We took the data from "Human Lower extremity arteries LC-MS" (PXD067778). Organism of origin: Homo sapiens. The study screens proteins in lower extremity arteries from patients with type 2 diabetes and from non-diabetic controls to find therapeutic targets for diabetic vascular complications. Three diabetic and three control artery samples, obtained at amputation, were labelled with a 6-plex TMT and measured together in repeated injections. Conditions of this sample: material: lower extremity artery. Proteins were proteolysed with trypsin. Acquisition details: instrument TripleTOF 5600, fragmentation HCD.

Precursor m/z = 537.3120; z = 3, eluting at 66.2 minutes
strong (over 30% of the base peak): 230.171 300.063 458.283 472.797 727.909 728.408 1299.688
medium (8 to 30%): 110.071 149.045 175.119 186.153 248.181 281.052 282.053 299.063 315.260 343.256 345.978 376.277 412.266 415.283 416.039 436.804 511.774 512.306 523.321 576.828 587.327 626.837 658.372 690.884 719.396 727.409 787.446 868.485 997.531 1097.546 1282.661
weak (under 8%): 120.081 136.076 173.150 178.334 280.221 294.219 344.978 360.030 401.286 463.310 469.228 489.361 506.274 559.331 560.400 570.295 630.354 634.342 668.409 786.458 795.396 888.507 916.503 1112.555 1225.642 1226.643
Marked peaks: 376.277 -> y1 +K(tmt) | 489.361 -> y2 +L | 560.400 -> y3 +A | 512.306 -> y7^2 | 576.828 -> y8^2 +E | 634.342 -> y9^2 +D | 343.256 -> b1 +(tmt)-L | 458.283 -> b2 +D | 587.327 -> b3 +E | 315.260 -> a1 | 559.331 -> a3 | 230.171 -> tag ion
Assignment: (tmt)-LDEAEQLALK(tmt) + a sodium ion in place of a proton (+21.982 Da) (site open), possible, 45%; (tmt)-LDEAEQIALK(tmt) plus a sodium ion in place of a proton (+21.982 Da), site not determined, possible, 45%
These differ only by I and L, which have the same mass.
Neutral mass: 1608.914 Da